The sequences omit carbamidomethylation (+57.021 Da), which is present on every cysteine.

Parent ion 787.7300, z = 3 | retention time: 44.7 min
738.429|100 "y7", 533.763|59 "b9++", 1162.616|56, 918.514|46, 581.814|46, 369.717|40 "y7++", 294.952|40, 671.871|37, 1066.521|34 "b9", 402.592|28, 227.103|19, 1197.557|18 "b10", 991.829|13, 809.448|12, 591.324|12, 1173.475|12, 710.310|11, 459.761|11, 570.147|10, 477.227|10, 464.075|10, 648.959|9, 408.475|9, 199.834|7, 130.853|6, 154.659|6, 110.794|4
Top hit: DHQTITIQEMPEKAPAGQLPR with an M+1 precursor
Match confidence: 0.60
Lower-ranked matches: none of these, 0.40

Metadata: Species sampled: Homo sapiens. enzyme=trypsin. Frag. method: HCD.